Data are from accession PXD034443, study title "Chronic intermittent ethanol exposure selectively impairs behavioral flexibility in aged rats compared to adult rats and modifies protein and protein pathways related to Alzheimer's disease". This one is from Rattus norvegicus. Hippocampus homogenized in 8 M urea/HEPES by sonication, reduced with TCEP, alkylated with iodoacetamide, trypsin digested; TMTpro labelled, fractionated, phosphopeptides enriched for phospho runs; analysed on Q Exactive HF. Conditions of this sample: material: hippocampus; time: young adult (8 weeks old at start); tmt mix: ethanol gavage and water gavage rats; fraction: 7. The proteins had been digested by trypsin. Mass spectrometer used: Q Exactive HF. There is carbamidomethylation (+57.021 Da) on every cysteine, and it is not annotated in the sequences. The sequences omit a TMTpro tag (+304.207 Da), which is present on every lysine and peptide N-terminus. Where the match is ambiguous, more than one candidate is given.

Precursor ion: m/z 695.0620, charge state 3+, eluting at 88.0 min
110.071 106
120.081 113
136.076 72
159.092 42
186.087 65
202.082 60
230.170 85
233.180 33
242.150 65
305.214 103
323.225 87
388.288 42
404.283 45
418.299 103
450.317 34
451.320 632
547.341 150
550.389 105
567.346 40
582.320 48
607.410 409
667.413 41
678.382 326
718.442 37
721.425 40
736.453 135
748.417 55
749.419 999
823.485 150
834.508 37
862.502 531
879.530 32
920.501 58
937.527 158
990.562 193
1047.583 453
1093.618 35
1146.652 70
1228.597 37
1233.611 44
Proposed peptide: LEMALQGVNSEGVK [99%]
Elemental formula: C78[13C]14H157N19[15N]4O28S; Theoretical neutral mass: 2082.1640 Da; Mass error: +0.1 ppm; Intensity explained: 84%; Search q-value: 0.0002; Precursor neutral mass: 2082.164 Da; Residues whose order the peaks leave open: none
Ions assigned: 186.087 [internal QG]; 202.082 [internal NS]; 242.150 [internal LQ]; 305.214 [whole tag]; 418.299 [b1]; 451.320 [y1]; 547.341 [b2]; 550.389 [y2]; 607.410 [y3]; 678.382 [b3]; 718.442 [y4-18]; 721.425 [a4]; 736.453 [y4]; 749.419 [b4]; 823.485 [y5]; 834.508 [a5]; 862.502 [b5]; 920.501 [y6-17]; 937.527 [y6]; 990.562 [b6]; 1047.583 [b7]; 1093.618 [y8]; 1146.652 [b8]